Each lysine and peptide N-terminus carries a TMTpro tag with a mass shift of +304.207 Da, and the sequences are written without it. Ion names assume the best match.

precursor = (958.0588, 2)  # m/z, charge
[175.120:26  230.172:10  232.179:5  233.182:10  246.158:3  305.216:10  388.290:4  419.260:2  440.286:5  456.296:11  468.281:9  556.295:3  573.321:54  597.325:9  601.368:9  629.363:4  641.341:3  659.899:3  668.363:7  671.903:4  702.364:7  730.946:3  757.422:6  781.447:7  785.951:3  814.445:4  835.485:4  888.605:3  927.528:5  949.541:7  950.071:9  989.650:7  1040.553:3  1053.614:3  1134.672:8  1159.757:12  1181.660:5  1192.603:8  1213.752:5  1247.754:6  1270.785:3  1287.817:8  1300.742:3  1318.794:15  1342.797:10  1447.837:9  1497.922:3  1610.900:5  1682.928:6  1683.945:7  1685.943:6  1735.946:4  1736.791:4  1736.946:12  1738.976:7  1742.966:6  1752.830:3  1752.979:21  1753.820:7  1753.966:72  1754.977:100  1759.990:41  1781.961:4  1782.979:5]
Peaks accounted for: 175.120: y1, 246.158: y2, 305.216: tag ion, 440.286: a1, 468.281: b1, 556.295: y5-17, 573.321: y5, 597.325: b2, 659.899: y9(2+), 668.363: b3, 671.903: b6(2+), 702.364: y6, 781.447: b4, 785.951: b8(2+), 835.485: b9(2+), 949.541: precursor-17(2+), 1134.672: y7, 1213.752: b5, 1247.754: y8, 1318.794: y9, 1342.797: b6, 1447.837: y10
Likeliest peptide: YEALKEPMVAR
Conf.: firm
Modified residues: only the fixed ones; Chemical formula: C74[13C]14H145N17[15N]4O23S; Precursor mass error: +7.1 ppm; Backbone bonds with an ion: 9 of 10; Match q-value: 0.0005; Protein: Spectrin alpha chain, non-erythrocytic 1 (Sptan1, P16546); Position in protein: 766-776; Organism: Mus musculus

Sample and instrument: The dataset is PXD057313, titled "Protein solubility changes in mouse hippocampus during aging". Species: Mus musculus. Conditions of this sample: run type: fraction series; material: hippocampus; fraction: 6. Protease: trypsin. Measured on Orbitrap Exploris 480 (HCD).